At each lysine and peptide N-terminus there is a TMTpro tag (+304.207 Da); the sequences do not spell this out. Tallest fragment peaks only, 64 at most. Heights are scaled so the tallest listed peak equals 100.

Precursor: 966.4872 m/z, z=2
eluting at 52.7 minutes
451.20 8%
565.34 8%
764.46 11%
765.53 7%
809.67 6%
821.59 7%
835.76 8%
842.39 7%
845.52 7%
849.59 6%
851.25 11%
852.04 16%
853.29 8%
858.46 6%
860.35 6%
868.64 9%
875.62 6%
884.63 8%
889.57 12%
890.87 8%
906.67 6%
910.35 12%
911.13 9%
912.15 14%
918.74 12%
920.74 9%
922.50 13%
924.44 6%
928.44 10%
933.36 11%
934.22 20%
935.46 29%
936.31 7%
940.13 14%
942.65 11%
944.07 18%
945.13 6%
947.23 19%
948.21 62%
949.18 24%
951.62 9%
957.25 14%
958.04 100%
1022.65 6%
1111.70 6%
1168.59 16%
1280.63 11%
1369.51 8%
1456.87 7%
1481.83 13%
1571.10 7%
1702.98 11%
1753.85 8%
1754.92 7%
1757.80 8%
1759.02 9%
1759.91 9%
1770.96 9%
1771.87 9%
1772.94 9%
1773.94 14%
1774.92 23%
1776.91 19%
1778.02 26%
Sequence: GNSSNGNSGSNSNK
Conf.: high
Precursor error: +0.4 ppm | Protein match: THO complex subunit 2 (Thoc2, B1AZI6) | Protein positions: 1251-1264
Assigned peaks:
451.20,y1
565.34,y2
1111.70,y8
1168.59,y9
764.46,b5
821.59,b6
935.46,b7
1022.65,b8
1280.63,b11
1481.83,b13
765.53,b5 isotope
936.31,b7 isotope

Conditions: Biological source: Mus musculus. Sample details: strain: E14 embryonic stem cells, DPY30-mAID; material: cells; extract: immunoprecipitate; mixed conditions: vehicle (DMSO) 0 h and auxin 8 h; anti-RNA polymerase II and IgG control pull-downs. Protein digestion was performed with trypsin. The instrument was Orbitrap Fusion Lumos, and the fragmentation method was CID. Fragment masses are of low resolution, good to about 0.5 m/z.